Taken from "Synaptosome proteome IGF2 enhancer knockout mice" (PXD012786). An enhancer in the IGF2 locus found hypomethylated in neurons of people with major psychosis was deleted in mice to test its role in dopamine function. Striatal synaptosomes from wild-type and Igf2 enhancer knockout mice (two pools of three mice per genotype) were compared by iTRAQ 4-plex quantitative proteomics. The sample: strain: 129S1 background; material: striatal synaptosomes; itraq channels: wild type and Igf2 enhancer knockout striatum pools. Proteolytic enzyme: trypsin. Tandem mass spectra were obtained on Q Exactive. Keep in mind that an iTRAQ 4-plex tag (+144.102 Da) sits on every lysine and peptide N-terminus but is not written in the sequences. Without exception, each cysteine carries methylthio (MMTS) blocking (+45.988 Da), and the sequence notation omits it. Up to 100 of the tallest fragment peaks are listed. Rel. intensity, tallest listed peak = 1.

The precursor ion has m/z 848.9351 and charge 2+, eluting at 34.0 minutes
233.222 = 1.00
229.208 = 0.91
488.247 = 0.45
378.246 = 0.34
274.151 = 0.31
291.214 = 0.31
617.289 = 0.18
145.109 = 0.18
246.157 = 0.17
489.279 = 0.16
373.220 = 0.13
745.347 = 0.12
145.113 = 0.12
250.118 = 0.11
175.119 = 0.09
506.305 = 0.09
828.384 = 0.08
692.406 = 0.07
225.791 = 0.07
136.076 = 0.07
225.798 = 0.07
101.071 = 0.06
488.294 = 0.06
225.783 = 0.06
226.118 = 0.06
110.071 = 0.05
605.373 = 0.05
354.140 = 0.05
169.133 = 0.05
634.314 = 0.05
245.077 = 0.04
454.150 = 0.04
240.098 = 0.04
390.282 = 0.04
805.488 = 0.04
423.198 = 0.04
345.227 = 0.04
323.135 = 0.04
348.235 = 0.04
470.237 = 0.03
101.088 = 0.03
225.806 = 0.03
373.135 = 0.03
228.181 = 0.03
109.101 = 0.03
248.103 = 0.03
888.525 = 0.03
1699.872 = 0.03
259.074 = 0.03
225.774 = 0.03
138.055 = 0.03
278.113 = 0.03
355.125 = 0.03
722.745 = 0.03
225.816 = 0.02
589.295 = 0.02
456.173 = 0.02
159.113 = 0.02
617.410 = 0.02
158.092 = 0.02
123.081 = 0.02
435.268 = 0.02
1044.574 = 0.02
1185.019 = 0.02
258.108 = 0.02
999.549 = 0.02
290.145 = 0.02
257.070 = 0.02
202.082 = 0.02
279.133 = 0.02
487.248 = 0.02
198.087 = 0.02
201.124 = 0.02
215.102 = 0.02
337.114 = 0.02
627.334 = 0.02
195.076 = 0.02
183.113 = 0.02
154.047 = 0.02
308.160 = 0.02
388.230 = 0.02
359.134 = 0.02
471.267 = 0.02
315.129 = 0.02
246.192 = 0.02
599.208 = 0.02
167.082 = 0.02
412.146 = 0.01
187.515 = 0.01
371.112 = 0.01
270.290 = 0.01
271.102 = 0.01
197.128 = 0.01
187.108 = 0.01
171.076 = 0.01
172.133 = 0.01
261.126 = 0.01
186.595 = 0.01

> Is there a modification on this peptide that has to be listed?
Yes. Reportable: oxidation on M6.

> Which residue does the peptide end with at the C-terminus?
Lysine, K.

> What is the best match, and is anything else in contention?
EVDEQM(ox)LSVQSK (confidence 0.99)

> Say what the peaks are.
101.071 is imm. Q | 145.109 is tag ion | 246.157 is a1+ | 274.151 is b1+ | 291.214 is y1+ | 345.227 is a2+ | 355.125 is int(DEQ-H2O) | 373.135 is int(DEQ) | 373.220 is b2+ | 378.246 is y2+ | 470.237 is b3-H2O+ | 488.247 is b3+ | 488.294 is y3-H2O+ | 489.279 is y3-NH3+ | 506.305 is y3+ | 589.295 is a4+ | 605.373 is y4+ | 617.289 is b4+ | 692.406 is y5+ | 745.347 is b5+ | 805.488 is y6+ | 828.384 is b6-CH4SO+ | 888.525 is y7-CH4SO+

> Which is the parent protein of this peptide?
Tubulin beta-4A chain (Tubb4a, Q9D6F9), residues 325 to 336.

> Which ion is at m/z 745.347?
The signal at m/z 745.347 is annotated b5+: the first 5 residues (EVDEQ), charge 1+.

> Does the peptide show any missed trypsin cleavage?
None.

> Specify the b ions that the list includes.
b1, b2, b3, b4 and b5.